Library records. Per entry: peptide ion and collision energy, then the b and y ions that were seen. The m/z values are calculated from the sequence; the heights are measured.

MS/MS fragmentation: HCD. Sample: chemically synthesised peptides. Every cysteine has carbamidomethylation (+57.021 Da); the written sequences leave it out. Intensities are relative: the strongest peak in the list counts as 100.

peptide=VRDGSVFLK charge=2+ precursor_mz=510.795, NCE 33
147.113 (62) y1+
256.177 (4) b2+
260.197 (29) y2+
407.265 (9) y3+
515.257 (11) b5+
614.326 (70) b6+
761.394 (100) b7+
765.414 (7) y7+
874.478 (32) b8+

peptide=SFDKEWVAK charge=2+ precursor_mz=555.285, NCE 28
147.113 (52) y1+
218.150 (44) y2+
235.108 (22) b2+
317.218 (11) y3+
350.135 (10) b3+
380.721 (5) y6++
438.235 (30) y7++
478.230 (5) b4+
503.298 (13) y4+
511.769 (20) y8++
607.272 (10) b5+
632.340 (27) y5+
760.435 (25) y6+
793.352 (19) b6+
875.462 (100) y7+
892.420 (22) b7+
963.457 (19) b8+
1022.531 (4) y8+

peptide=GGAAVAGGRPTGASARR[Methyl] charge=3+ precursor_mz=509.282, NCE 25
186.087 (11) b3+
189.135 (3) y1+
257.124 (23) b4+
356.193 (10) b5+
415.236 (1) y8++
427.230 (5) b6+
521.797 (5) y10++
550.308 (42) y11++
585.826 (100) y12++
635.360 (42) y13++
669.355 (2) b16++
670.879 (12) y14++
706.397 (1) y15++

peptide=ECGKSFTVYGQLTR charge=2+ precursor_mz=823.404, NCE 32
175.119 (13) y1+
276.167 (8) y2+
290.081 (8) b2+
562.229 (7) b5+
574.331 (26) y5+
650.356 (11) y11++
678.867 (9) y12++
737.394 (44) y6+
758.882 (14) y13++
836.462 (25) y7+
937.510 (53) y8+
1084.579 (50) y9+
1171.611 (100) y10+
1356.727 (14) y12+

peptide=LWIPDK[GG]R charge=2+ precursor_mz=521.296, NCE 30
175.119 (2) y1+
300.171 (71) b2+
315.172 (8) y4++
371.714 (4) y5++
413.255 (3) b3+
417.257 (26) y2+
532.284 (2) y3+
629.337 (100) y4+
742.421 (38) y5+
928.500 (3) y6+

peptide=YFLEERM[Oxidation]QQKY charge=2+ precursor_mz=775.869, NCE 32
182.081 (5) y1+
310.176 (37) y2+
311.139 (100) b2+
424.223 (10) b3+
438.235 (3) y3+
499.740 (4) y7++
553.266 (5) b4+
557.255 (2) b8++
564.261 (7) y8++
620.803 (12) y9++
685.332 (5) b10++
694.337 (25) y10++
838.409 (12) b6+
869.430 (7) y6+
985.445 (6) b7+
998.472 (12) y7+
1113.503 (18) b8+
1127.515 (18) y8+
1240.599 (23) y9+
1241.562 (29) b9+
1387.667 (3) y10+

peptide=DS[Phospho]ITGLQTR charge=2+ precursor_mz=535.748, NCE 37
175.119 (7) y1+
276.167 (6) y2+
283.033 (3) b2+
404.225 (10) y3+
517.309 (8) y4+
574.331 (51) y5+
675.378 (100) y6+
788.462 (4) y7+

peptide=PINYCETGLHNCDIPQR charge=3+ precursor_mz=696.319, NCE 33
175.119 (21) y1+
211.144 (47) b2+
303.178 (3) y2+
325.187 (39) b3+
400.230 (100) y3+
488.250 (6) b4+
513.314 (81) y4+
520.241 (32) y8++
576.783 (3) y9++
593.271 (1) b10++
605.293 (9) y10++
628.341 (11) y5+
655.817 (22) y11++
720.338 (10) y12++
777.324 (1) b6+
787.822 (5) b13++
788.372 (25) y6+
800.354 (39) y13++
878.371 (1) b7+
881.885 (26) y14++
902.415 (59) y7+
935.393 (6) b8+
938.907 (64) y15++
995.449 (15) y16++
1039.474 (46) y8+
1048.477 (1) b9+
1152.558 (7) y9+
1209.579 (20) y10+
1310.627 (15) y11+
1439.670 (8) y12+
1599.700 (5) y13+

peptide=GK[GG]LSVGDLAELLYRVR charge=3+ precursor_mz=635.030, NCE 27
300.167 (13) b2+
413.251 (11) b3+
500.283 (2) b4+
566.846 (5) y9++
599.351 (2) b5+
624.359 (1) y10++
652.870 (18) y11++
702.404 (11) y12++
745.920 (68) y13++
802.462 (100) y14++

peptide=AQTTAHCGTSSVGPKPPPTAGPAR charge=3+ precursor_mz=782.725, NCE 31
175.119 (4) y1+
200.103 (17) b2+
301.151 (3) b3+
335.188 (3) y7++
383.714 (17) y8++
400.230 (3) y4+
432.240 (44) y9++
572.315 (2) y6+
573.325 (8) y12++
610.294 (10) b6+
622.859 (2) y13++
669.368 (11) y7+
760.415 (3) y16++
766.421 (29) y8+
770.325 (5) b7+
788.926 (17) y17++
790.878 (7) b16++
827.346 (2) b8+
863.473 (100) y9+
868.941 (33) y18++
937.471 (27) y19++
938.455 (20) b19++
972.989 (14) y20++
973.973 (7) b20++
991.568 (4) y10+
1015.426 (2) b10+
1023.513 (13) y21++
1074.037 (16) y22++
1088.621 (7) y11+
1102.458 (2) b11+
1145.643 (11) y12+
1201.527 (9) b12+
1258.548 (13) b13+
1483.696 (4) b15+
1576.844 (2) y17+

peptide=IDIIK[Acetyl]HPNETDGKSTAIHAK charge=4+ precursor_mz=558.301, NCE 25
147.113 (3) y1+
218.150 (1) y2+
229.118 (27) b2+
342.202 (6) b3+
355.209 (1) y3+
364.208 (2) y7++
455.286 (1) b4+
456.767 (20) y9++
490.251 (7) y14+++
514.280 (2) y10++
535.938 (6) y15+++
592.639 (22) y16+++
630.334 (36) y17+++
659.836 (6) b11++
668.029 (81) y18+++
706.371 (100) y19+++
727.410 (7) y7+
734.873 (12) y14++
803.403 (7) y15++
888.455 (10) y16++

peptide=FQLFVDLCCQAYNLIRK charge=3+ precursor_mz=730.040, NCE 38
147.113 (15) y1+
276.134 (100) b2+
303.214 (19) y2+
389.218 (18) b3+
416.298 (11) y3+
529.382 (11) y4+
583.311 (3) y9++
643.425 (25) y5+
663.326 (12) y10++
719.868 (3) y11++
777.382 (15) y12++
806.488 (36) y6+
826.916 (3) y13++
877.525 (40) y7+
1005.584 (22) y8+
1165.615 (36) y9+
1325.645 (31) y10+
1438.729 (8) y11+
1553.756 (12) y12+

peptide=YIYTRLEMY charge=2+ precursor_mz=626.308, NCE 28
182.081 (15) y1+
277.155 (22) b2+
313.122 (10) y2+
440.218 (1) b3+
470.250 (2) b7++
488.234 (1) y7++
697.367 (3) b5+
711.349 (4) y5+
810.451 (2) b6+
812.397 (15) y6+
939.493 (20) b7+
975.460 (100) y7+
1070.534 (10) b8+
1088.544 (7) y8+